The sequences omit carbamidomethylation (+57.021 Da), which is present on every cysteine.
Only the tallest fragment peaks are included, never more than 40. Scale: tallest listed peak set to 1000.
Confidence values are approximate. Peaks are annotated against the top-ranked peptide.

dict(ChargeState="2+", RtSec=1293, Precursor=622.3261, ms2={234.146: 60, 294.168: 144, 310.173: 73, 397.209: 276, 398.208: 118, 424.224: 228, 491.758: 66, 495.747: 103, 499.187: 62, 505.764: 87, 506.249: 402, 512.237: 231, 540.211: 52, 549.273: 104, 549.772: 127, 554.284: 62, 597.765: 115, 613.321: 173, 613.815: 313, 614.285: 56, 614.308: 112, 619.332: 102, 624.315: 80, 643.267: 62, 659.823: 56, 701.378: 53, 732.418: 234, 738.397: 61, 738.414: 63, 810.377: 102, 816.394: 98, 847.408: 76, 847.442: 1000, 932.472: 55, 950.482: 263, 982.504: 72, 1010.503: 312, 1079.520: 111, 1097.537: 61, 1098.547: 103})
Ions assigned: 234.146 [y2+], 397.209 [y3+], 512.237 [y4+], 738.397 [y6+], 950.482 [y8+], 294.168 [b2+], 506.249 [b4+], 619.332 [b5+], 310.173 [b5++], 732.418 [b6+], 847.442 [b7+], 424.224 [b7++], 1010.503 [b8+], 505.764 [b8++], 1097.537 [b9+], 549.273 [b9++], 932.472 [y8-H2O+], 1079.520 [b9-H2O+], 613.321 [parent-H2O++], 613.815 [parent-NH3++], 554.284 [internal-PDLLD], 549.772 [b9++ isotope]
Candidate sequences:
1) HRPDLLDYSK - 0.99
Molecular formula: C55H86N16O17
Monoisotopic mass: 1242.6357 Da
Error: +1.6 ppm
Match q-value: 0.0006
Observed mass: 1242.638 Da

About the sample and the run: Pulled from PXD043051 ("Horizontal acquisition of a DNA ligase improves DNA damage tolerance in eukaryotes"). The sample was sourced from Adineta vaga. Sample details: material: whole animal soluble protein extract. Digestion: trypsin. For these measurements the instrument was timsTOF Pro.